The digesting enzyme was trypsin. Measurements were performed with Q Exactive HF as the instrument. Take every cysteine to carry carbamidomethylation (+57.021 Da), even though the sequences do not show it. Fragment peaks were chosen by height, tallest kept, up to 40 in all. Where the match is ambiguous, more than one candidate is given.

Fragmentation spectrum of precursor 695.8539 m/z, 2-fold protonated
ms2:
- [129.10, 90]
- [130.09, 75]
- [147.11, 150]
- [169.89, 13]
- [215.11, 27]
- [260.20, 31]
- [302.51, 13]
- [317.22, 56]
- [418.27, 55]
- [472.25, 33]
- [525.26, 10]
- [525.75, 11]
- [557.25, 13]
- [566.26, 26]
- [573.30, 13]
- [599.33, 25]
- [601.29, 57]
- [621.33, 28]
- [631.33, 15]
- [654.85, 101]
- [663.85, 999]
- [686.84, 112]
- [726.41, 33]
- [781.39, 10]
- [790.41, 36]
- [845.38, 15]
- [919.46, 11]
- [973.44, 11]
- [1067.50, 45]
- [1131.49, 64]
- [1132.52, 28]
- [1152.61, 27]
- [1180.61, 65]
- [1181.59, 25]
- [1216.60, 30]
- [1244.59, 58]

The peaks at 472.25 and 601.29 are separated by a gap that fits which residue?
Delta = 129.04; match: glutamate (E) (residue mass 129.04).

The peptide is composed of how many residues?
Residue count: 12.

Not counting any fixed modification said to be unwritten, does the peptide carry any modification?
The answer is yes: oxidation on M7.

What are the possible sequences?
{"ESVREPM[+15.9949]QTGIK": 0.99}

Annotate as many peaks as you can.
147.11 y1, 260.20 y2, 317.22 y3, 418.27 y4, 790.41 y7, 919.46 y8, 631.33 y11++, 472.25 b4, 601.29 b5, 845.38 b7, 973.44 b8, 566.26 b10++, 1244.59 b11, 129.10 y1-H2O, 130.09 y1-NH3, 726.41 y7-CH4SO, 599.33 y11-CH4SO++, 781.39 b7-CH4SO, 1067.50 b10-CH4SO, 557.25 b10-H2O++, 573.30 a5, 1216.60 a11, 663.85 p-CH4SO++, 686.84 p-H2O++

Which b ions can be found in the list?
b4, b5, b7, b8, b10 and b11.

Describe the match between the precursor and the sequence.
The calculated m/z is 695.8534, so the error is +0.7 ppm.

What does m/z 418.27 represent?
m/z 418.27 is y4: the last 4 residues (TGIK), charge 1+.